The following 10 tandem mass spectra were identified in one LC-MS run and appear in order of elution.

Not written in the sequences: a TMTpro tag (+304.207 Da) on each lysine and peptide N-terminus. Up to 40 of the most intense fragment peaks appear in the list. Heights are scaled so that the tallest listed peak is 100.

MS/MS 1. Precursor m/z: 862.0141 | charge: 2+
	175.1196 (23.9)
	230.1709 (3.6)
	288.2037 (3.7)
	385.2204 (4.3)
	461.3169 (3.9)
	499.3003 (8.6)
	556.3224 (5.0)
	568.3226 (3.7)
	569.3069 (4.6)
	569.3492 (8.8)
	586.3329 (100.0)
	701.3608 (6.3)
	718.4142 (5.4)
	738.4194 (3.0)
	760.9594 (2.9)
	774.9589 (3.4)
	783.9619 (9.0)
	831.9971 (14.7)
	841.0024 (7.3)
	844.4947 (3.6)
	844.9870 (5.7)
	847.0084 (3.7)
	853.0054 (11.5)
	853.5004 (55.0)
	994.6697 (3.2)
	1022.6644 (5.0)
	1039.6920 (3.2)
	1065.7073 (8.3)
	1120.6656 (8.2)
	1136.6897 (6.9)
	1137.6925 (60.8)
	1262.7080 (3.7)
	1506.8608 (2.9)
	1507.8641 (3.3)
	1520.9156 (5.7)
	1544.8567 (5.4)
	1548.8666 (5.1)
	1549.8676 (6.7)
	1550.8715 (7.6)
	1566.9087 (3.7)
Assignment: RKEDSPNLR
P(correct): 99%
Chemical formula: C61[13C]14H129N19[15N]4O22
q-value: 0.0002
Stretches of unproven order: K2-E3, P6-N7
Peaks accounted for: 175.12 = y1 | 288.20 = y2 | 385.22 = y3-NH3 | 461.32 = b1 | 499.30 = y4 | 568.32 = y5-H2O | 569.31 = y5-NH3 | 569.35 = b4++ | 586.33 = y5 | 701.36 = y6 | 718.41 = b7++ | 774.96 = b8++ | 853.01 = p-H2O++ | 853.50 = p-NH3++ | 994.67 = a3 | 1022.66 = b3 | 1120.67 = b4-NH3 | 1137.69 = b4 | 1262.71 = y8

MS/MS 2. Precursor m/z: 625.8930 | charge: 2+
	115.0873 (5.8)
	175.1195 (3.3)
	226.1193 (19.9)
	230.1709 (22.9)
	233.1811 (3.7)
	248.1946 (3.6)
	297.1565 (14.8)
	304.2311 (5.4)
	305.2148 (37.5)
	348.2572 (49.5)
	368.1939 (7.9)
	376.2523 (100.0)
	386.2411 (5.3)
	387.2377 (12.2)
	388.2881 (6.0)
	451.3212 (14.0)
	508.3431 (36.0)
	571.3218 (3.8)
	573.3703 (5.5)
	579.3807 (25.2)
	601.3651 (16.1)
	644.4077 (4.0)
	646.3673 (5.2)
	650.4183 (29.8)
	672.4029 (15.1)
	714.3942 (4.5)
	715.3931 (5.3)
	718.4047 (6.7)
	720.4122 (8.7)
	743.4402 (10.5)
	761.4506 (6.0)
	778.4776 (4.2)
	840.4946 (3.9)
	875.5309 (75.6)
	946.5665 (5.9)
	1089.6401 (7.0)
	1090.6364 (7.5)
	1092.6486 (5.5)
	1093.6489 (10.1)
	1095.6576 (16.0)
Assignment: APQAAGK
P(correct): 99%
Chemical formula: C43[13C]14H97N11[15N]4O15
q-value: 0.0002
Stretches of unproven order: none
Peaks accounted for: 226.12 = int(PQ) | 297.16 = int(PQA) | 305.21 = whole tag | 348.26 = a1 | 368.19 = int(PQAA) | 376.25 = b1 | 451.32 = y1 | 508.34 = y2 | 573.37 = a3 | 579.38 = y3 | 601.37 = b3 | 644.41 = a4 | 650.42 = y4 | 672.40 = b4 | 743.44 = b5 | 761.45 = y5-NH3 | 778.48 = y5 | 875.53 = y6

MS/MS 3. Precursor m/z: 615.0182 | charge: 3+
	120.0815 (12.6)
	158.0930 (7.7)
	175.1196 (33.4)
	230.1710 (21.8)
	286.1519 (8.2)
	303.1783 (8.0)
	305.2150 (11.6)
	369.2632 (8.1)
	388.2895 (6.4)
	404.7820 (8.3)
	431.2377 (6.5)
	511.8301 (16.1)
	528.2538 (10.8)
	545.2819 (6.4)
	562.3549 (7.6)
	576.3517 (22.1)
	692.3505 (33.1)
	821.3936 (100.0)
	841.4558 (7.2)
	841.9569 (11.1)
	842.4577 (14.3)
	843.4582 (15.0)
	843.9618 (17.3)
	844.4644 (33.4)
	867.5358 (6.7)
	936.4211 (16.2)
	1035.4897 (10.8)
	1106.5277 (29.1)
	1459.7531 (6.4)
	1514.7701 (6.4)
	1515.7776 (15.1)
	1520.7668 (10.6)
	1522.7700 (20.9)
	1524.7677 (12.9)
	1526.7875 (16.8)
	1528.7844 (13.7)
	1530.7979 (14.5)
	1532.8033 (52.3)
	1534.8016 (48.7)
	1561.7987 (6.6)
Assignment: KAVDEFNQQR
P(correct): 99%
Chemical formula: C68[13C]14H133N19[15N]4O24
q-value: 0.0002
Stretches of unproven order: none
Peaks accounted for: 120.08 = immonium F | 158.09 = y1-NH3 | 175.12 = y1 | 286.15 = y2-NH3 | 303.18 = y2 | 305.22 = whole tag | 369.26 = b1++ | 404.78 = b2++ | 431.24 = y3 | 511.83 = b4++ | 528.25 = y4-NH3 | 545.28 = y4 | 576.35 = b5++ | 692.35 = y5 | 821.39 = y6 | 936.42 = y7 | 1035.49 = y8 | 1106.53 = y9

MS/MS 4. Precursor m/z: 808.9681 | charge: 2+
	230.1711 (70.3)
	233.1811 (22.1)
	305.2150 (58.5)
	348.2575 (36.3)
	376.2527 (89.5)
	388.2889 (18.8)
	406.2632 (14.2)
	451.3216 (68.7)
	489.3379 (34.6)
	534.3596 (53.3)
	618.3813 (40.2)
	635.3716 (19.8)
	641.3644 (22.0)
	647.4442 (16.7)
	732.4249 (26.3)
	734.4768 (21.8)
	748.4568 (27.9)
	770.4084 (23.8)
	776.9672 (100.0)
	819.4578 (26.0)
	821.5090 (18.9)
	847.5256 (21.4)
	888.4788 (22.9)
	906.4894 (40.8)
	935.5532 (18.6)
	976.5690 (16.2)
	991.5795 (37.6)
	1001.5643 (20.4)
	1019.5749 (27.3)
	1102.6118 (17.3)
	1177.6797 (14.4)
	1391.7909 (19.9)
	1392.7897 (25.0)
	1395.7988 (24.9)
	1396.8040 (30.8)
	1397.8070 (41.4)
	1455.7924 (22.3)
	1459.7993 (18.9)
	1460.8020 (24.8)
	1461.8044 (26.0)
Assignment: ALENSSIM(ox)K
P(correct): 99%
Chemical formula: C57[13C]14H123N13[15N]4O22S
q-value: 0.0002
Stretches of unproven order: none
Peaks accounted for: 305.22 = whole tag | 348.26 = a1 | 376.25 = b1 | 451.32 = y1 | 489.34 = b2 | 534.36 = y2-CH4SO | 618.38 = b3 | 647.44 = y3-CH4SO | 732.42 = b4 | 734.48 = y4-CH4SO | 776.97 = p-CH4SO++ | 819.46 = b5 | 821.51 = y5-CH4SO | 888.48 = b6-H2O | 906.49 = b6 | 935.55 = y6-CH4SO | 991.58 = a7 | 1001.56 = b7-H2O | 1019.57 = b7 | 1102.61 = b8-CH4SO | 1177.68 = y8-CH4SO

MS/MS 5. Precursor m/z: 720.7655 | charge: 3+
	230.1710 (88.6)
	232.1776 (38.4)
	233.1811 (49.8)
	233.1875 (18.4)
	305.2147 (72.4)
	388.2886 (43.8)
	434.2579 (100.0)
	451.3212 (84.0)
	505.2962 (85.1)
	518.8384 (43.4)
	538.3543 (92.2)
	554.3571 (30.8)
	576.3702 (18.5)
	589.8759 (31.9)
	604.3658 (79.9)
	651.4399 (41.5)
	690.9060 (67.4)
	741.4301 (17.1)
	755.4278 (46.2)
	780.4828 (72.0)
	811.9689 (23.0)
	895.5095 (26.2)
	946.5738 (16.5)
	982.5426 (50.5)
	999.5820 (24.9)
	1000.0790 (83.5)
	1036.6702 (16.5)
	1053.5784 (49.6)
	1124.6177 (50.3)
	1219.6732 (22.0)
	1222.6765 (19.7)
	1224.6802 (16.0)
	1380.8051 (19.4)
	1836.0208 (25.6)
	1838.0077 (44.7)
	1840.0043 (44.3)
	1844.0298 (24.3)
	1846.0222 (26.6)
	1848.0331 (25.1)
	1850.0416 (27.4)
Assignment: EAVKAASDELSK
P(correct): 99%
Chemical formula: C76[13C]21H165N17[15N]6O30
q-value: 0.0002
Stretches of unproven order: none
Peaks accounted for: 305.21 = whole tag | 434.26 = b1 | 451.32 = y1 | 505.30 = b2 | 518.84 = b4++ | 538.35 = y2 | 554.36 = b5++ | 576.37 = a3 | 589.88 = b6++ | 604.37 = b3 | 651.44 = y3 | 690.91 = b8++ | 755.43 = b9++ | 780.48 = y4 | 811.97 = b10++ | 895.51 = y5 | 982.54 = y6 | 1036.67 = b4 | 1053.58 = y7 | 1124.62 = y8 | 1380.81 = b8

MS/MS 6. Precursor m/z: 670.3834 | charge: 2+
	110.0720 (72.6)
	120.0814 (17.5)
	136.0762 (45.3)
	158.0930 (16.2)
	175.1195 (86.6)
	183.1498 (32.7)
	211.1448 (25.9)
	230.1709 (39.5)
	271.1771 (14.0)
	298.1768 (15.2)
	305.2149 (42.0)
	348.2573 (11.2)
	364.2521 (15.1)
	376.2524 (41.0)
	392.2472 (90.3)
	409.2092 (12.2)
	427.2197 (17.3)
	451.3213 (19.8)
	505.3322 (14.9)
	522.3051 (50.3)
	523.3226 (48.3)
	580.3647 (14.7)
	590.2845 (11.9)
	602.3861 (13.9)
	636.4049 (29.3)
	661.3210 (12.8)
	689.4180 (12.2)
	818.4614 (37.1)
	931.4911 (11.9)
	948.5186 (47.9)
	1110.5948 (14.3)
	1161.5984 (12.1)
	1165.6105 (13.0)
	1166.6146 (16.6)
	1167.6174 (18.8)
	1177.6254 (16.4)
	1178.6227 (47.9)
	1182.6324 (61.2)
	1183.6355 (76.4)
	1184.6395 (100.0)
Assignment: SPLSEYALR
P(correct): 99%
Chemical formula: C54[13C]7H99N13[15N]2O18
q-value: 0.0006
Stretches of unproven order: P2-L3, Y6-L8
Peaks accounted for: 136.08 = immonium Y | 158.09 = y1-NH3 | 175.12 = y1 | 271.18 = y2-NH3 | 298.18 = int(PLS) | 305.21 = whole tag | 364.25 = a1 | 392.25 = b1 | 427.22 = int(PLSE) | 522.31 = y4 | 590.28 = int(PLSEY) | 602.39 = b3 | 661.32 = int(PLSEYA) | 689.42 = b4 | 818.46 = b5 | 931.49 = y8-NH3 | 948.52 = y8

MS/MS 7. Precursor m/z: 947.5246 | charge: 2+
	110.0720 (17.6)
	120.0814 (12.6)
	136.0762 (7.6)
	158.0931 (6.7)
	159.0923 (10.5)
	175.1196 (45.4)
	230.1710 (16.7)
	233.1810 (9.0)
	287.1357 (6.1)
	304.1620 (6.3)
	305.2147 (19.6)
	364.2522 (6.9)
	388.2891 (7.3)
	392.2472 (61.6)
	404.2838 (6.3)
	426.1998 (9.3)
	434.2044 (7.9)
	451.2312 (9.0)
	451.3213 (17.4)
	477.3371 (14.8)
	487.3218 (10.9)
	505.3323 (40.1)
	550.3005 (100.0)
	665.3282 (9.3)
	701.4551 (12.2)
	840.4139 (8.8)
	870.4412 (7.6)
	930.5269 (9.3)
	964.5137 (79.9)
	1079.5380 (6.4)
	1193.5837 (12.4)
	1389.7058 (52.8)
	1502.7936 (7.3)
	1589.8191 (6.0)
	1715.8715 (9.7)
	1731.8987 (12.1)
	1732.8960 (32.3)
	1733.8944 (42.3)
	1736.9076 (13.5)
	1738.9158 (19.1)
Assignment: SLPVNDSVLDVFER
P(correct): 99%
Chemical formula: C78[13C]7H137N19[15N]2O27
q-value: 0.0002
Stretches of unproven order: P3-V4, S7-L9
Peaks accounted for: 120.08 = immonium F | 158.09 = y1-NH3 | 175.12 = y1 | 287.14 = y2-NH3 | 304.16 = y2 | 305.21 = whole tag | 364.25 = a1 | 392.25 = b1 | 426.20 = int(PVND) | 434.20 = y3-NH3 | 451.23 = y3 | 477.34 = a2 | 487.32 = b2-H2O | 505.33 = b2 | 550.30 = y4 | 665.33 = y5 | 701.46 = b4 | 930.53 = b6 | 964.51 = y8 | 1079.54 = y9 | 1193.58 = y10 | 1389.71 = y12 | 1502.79 = y13

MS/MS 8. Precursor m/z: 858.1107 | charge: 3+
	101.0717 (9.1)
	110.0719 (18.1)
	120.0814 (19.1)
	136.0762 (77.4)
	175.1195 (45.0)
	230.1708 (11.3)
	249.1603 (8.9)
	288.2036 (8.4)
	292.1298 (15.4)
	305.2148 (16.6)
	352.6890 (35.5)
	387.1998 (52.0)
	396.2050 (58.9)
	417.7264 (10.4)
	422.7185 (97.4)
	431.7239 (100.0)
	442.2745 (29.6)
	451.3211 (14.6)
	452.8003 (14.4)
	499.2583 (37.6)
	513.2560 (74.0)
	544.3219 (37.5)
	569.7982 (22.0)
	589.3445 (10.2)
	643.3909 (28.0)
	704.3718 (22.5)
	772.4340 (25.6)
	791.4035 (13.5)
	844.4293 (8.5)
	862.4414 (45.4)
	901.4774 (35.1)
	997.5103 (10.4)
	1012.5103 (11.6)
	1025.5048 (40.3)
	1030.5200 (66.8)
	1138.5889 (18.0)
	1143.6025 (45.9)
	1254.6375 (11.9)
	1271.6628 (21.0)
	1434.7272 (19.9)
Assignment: HFDSAYLYQIEEEVGQAIR
P(correct): 99%
Chemical formula: C110[13C]7H175N27[15N]2O36
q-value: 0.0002
Stretches of unproven order: G15-A17
Peaks accounted for: 101.07 = immonium Q | 110.07 = immonium H | 120.08 = immonium F | 136.08 = immonium Y | 175.12 = y1 | 288.20 = y2 | 292.13 = int(YQ) | 305.21 = whole tag | 352.69 = b3++ | 387.20 = b4-H2O++ | 396.21 = b4++ | 422.72 = b5-H2O++ | 431.72 = b5++ | 442.27 = b1 | 513.26 = b6++ | 544.32 = y5 | 569.80 = b7++ | 589.34 = b2 | 643.39 = y6 | 704.37 = b3 | 772.43 = y7 | 791.40 = b4 | 844.43 = b5-H2O | 862.44 = b5 | 901.48 = y8 | 997.51 = a6 | 1012.51 = y9-H2O | 1025.50 = b6 | 1030.52 = y9 | 1138.59 = b7 | 1143.60 = y10 | 1254.64 = y11-NH3 | 1271.66 = y11 | 1434.73 = y12

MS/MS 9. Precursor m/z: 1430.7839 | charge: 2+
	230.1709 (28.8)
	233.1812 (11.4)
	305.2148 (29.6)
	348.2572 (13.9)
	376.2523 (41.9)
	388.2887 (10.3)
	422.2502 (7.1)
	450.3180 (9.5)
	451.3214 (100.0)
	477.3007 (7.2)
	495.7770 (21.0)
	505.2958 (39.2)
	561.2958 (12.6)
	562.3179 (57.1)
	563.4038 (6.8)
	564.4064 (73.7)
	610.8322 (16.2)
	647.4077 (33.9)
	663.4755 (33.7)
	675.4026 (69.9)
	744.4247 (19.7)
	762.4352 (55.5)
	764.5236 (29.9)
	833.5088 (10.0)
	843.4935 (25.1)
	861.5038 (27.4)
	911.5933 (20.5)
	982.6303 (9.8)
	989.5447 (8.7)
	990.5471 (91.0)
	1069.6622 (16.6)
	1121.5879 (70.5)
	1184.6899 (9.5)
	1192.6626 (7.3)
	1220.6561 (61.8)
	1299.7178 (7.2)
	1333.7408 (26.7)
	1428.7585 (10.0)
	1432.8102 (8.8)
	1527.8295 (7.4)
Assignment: AEGISVEMVIVEDDSAFTVLK
P(correct): 99%
Chemical formula: C115[13C]14H212N24[15N]4O41S
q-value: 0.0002
Stretches of unproven order: none
Peaks accounted for: 305.21 = whole tag | 348.26 = a1 | 376.25 = b1 | 451.32 = y1 | 477.30 = a2 | 505.30 = b2 | 562.32 = b3 | 564.41 = y2 | 647.41 = a4 | 663.48 = y3 | 675.40 = b4 | 744.42 = b5-H2O | 762.44 = b5 | 764.52 = y4 | 833.51 = a6 | 843.49 = b6-H2O | 861.50 = b6 | 911.59 = y5 | 982.63 = y6 | 990.55 = b7 | 1069.66 = y7 | 1121.59 = b8 | 1184.69 = y8 | 1192.66 = a9 | 1220.66 = b9 | 1299.72 = y9 | 1333.74 = b10 | 1428.76 = y10 | 1432.81 = b11 | 1527.83 = y11

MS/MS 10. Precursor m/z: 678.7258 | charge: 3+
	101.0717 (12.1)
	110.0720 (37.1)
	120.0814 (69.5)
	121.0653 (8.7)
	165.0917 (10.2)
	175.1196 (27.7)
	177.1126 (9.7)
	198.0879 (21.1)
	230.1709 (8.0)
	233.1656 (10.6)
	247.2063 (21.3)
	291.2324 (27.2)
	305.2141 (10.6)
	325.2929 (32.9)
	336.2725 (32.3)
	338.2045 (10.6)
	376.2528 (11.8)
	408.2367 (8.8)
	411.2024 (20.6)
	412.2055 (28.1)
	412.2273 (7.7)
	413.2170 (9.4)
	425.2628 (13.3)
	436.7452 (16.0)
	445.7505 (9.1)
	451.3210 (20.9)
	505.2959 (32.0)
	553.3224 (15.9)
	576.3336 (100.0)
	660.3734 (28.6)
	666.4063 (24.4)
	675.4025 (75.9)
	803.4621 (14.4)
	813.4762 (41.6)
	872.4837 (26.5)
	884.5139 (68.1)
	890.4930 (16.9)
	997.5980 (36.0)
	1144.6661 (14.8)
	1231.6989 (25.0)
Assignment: AEAVQSFLAFIQHLR
P(correct): 99%
Chemical formula: C88[13C]7H149N23[15N]2O24
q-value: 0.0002
Stretches of unproven order: H13-L14
Peaks accounted for: 101.07 = immonium Q | 110.07 = immonium H | 120.08 = immonium F | 175.12 = y1 | 305.21 = whole tag | 376.25 = b1 | 408.24 = y3-NH3 | 425.26 = y3 | 505.30 = b2 | 553.32 = y4 | 576.33 = b3 | 666.41 = y5 | 675.40 = b4 | 803.46 = b5 | 813.48 = y6 | 872.48 = b6-H2O | 884.51 = y7 | 890.49 = b6 | 997.60 = y8 | 1144.67 = y9 | 1231.70 = y10

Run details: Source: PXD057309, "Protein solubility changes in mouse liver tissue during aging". Source organism: Mus musculus. Liver fractions run on short gels, in-gel trypsin digestion, TMT 18-plex labelling, pooled, basic pH reverse-phase offline fractionation, nano C18 acidic LC-MS/MS (90 min) in data-dependent HCD mode. Recorded for this sample: run type: fraction series; material: liver; fraction: 40. Proteolysis: trypsin. Peptides were fragmented with HCD and the spectra were recorded on Orbitrap Exploris 480.